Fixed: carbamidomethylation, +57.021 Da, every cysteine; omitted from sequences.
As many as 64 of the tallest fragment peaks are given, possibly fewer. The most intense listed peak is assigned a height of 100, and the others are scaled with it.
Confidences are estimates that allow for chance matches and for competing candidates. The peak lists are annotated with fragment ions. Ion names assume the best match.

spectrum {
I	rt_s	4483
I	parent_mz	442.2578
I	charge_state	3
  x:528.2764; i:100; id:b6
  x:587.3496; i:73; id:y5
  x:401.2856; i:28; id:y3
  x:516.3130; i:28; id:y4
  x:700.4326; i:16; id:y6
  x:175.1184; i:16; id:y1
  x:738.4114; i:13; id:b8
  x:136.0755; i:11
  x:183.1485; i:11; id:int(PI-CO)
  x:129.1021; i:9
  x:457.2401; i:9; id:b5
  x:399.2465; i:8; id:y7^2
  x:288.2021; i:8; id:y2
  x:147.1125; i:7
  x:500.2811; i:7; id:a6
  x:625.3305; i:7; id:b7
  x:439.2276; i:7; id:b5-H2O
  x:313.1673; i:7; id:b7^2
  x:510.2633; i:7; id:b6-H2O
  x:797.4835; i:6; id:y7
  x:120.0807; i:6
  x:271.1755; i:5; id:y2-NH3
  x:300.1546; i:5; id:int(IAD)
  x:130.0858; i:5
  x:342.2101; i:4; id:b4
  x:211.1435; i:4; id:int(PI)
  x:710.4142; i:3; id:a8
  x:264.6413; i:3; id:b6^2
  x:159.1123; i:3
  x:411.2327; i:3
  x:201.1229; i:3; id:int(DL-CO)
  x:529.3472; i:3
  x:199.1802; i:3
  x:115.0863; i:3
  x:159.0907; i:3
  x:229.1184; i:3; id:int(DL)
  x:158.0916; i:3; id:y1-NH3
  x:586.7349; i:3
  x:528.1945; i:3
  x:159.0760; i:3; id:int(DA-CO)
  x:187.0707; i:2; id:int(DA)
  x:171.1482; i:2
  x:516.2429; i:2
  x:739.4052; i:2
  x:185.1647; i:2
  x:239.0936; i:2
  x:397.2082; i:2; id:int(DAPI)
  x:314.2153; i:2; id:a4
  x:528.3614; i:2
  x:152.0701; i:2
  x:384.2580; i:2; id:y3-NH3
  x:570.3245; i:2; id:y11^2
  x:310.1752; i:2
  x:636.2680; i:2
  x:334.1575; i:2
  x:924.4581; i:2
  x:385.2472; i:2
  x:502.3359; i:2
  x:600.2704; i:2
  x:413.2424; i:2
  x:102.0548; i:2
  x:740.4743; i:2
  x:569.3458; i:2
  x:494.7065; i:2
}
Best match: KGGVDAPIADLIR (very high, 99%)
Chemical formula: C58H101N17O18; Share of listed intensity explained: 80%; Backbone bonds with an ion: 10 of 12; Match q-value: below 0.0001; From protein: SAM-dependent methyltransferase TRM5/TYW2-type domain-containing protein (AXG93_313s1240, A0A176VFY1); Residues: 28-40; Organism: Marchantia polymorpha; Neutral mass: 1323.752 Da

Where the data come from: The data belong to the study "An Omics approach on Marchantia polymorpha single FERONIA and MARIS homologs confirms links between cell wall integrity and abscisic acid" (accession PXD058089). Organism of origin: Marchantia polymorpha. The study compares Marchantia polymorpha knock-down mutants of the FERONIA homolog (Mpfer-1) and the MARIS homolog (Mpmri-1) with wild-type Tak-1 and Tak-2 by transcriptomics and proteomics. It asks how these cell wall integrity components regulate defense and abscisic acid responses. Sample details: run type: fraction series; material: thallus with rhizoids; pooled conditions: Tak-1, Tak-2, Mpfer-1, Mpmri-1; extract: strong cation exchange fractionation; fraction: SCX fraction 8. Digestion enzyme: trypsin. Spectra were acquired by HCD fragmentation; the instrument was Q Exactive Plus.